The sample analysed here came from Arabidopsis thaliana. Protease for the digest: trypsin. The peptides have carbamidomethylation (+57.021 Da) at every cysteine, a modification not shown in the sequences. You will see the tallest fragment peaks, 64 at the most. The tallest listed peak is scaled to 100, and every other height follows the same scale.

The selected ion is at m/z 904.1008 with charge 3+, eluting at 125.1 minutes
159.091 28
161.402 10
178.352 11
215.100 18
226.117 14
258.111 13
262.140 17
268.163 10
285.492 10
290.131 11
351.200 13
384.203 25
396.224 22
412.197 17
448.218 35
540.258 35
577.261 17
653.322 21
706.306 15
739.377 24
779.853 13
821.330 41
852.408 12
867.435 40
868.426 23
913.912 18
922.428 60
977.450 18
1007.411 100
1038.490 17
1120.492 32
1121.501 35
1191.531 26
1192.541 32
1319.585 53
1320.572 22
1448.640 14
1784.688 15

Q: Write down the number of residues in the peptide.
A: Number of residues: 24.

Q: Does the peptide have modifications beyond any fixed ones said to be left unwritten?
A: No, none.

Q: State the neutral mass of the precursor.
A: A neutral mass of 2709.281 Da follows from (m/z − 1.00728) × 3.

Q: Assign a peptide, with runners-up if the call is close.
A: VDLPAGWQPGIQEGAALWDEEWDK (confident)

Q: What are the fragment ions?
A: 159.09 (immonium W) | 215.10 (b2) | 226.12 (internal-QP) | 262.14 (y2) | 268.16 (internal-PGI) | 396.22 (internal-QPGI) | 412.20 (internal-WQP) | 448.22 (y3) | 540.26 (internal-PAGWQ) | 577.26 (y4) | 706.31 (y5) | 739.38 (b7) | 821.33 (y6) | 867.44 (b8) | 913.91 (y16-NH3 2+) | 922.43 (y16 2+) | 977.45 (y17-H2O 2+) | 1007.41 (y7) | 1120.49 (y8) | 1121.50 (y8 isotope) | 1191.53 (y9) | 1192.54 (y9 isotope) | 1319.59 (y11) | 1448.64 (y12)

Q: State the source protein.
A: Calcium-binding EF hand family protein (ATEH1, Q9LM78), residues 680 to 703; it is shared, with other genes numbering 4.

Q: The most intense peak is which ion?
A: The signal at m/z 1007.411 corresponds to y7, namely the last 7 residues (WDEEWDK), charge 1+.